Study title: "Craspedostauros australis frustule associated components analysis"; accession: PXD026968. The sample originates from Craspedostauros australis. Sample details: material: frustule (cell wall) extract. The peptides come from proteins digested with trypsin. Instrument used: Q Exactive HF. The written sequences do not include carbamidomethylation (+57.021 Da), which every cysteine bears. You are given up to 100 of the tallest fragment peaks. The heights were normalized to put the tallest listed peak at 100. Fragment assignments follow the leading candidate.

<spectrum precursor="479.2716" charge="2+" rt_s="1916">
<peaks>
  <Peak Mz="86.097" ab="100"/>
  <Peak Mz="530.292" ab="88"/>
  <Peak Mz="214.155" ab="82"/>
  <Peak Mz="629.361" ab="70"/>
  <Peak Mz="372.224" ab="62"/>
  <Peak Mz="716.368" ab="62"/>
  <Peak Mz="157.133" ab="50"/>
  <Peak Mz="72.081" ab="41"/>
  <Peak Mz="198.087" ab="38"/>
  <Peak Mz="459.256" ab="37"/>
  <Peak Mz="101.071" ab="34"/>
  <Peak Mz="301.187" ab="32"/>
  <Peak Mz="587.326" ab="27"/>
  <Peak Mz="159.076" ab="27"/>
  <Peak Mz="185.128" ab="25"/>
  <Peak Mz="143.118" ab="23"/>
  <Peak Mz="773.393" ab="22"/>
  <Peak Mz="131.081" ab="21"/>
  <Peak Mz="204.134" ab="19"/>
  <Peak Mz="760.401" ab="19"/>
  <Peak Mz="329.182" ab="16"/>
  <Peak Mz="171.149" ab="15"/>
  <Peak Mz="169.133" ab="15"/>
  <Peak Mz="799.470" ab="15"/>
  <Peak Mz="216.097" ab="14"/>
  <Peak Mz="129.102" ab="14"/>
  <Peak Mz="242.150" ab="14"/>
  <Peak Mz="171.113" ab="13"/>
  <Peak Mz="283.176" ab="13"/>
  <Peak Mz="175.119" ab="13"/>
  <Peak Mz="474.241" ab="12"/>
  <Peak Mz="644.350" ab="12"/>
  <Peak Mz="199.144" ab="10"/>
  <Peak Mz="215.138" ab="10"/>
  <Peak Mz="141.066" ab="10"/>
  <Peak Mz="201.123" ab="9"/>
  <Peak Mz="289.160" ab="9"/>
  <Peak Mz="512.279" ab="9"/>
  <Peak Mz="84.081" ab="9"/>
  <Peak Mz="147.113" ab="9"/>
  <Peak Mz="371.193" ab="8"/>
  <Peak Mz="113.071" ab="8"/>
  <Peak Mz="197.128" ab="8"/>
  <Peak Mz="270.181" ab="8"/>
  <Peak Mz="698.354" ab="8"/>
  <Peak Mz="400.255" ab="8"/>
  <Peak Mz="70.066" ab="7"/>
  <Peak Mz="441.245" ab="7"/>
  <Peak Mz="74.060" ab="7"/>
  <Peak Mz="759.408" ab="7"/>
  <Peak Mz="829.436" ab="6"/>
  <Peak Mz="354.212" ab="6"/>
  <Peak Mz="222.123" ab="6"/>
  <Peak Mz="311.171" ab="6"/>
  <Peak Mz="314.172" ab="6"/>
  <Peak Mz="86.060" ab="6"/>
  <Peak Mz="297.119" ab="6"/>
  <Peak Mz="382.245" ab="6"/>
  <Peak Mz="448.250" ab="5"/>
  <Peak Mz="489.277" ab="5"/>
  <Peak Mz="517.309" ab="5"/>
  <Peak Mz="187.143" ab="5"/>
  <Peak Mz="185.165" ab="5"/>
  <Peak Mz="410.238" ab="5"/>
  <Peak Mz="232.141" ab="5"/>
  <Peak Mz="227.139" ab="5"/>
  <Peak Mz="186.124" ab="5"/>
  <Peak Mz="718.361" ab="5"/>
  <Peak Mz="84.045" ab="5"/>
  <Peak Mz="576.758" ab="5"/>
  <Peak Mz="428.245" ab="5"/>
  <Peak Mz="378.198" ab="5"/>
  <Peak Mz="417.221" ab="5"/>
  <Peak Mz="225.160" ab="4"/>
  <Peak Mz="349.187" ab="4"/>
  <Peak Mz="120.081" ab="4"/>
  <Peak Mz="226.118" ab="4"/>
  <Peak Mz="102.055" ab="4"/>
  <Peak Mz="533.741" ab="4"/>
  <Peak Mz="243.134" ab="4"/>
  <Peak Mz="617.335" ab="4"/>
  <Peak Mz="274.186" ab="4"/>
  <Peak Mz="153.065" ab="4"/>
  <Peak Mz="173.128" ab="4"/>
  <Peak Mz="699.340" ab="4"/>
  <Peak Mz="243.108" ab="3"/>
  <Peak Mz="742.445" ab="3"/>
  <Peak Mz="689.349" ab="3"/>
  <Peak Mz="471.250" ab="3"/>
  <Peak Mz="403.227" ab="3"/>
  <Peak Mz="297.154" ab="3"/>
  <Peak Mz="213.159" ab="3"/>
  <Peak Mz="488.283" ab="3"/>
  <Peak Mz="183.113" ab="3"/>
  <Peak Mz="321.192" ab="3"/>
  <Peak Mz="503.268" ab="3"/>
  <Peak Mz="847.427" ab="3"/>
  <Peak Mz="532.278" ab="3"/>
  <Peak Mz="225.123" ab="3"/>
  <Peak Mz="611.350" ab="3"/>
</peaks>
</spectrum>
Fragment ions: {"147.113": "y1 +K", "204.134": "y2 +G", "372.224": "y4 +PA", "459.256": "y5 +S", "530.292": "y6 +A", "629.361": "y7 +V", "742.445": "y8 +L", "799.470": "y9 +G", "159.076": "b2 +GT", "216.097": "b3 +G", "329.182": "b4 +L", "129.102": "y1-H2O", "186.124": "y2-H2O", "354.212": "y4-H2O", "441.245": "y5-H2O", "512.279": "y6-H2O", "611.350": "y7-H2O", "141.066": "b2-H2O", "198.087": "b3-H2O", "311.171": "b4-H2O", "410.238": "b5-H2O", "131.081": "a2", "301.187": "a4", "143.118": "internal GL-CO", "171.113": "internal GL", "185.165": "internal LV-CO", "213.159": "internal LV", "226.118": "internal PAG", "270.181": "internal GLV", "70.066": "Imm-P", "72.081": "Imm-V", "74.060": "Imm-T", "84.081": "Imm-K-NH3", "86.097": "Imm-L/I"}
Top hit: GTGLVASPAGK
P(correct): 99%
Modified residues: none; Calculated mass: 956.5291 Da; Explained intensity: 52%; Backbone bonds with an ion: 8 of 10; Protein's organism: Craspedostauros australis; Precursor neutral mass: 956.529 Da; Stretches of unproven order: G1-T2, P8-A9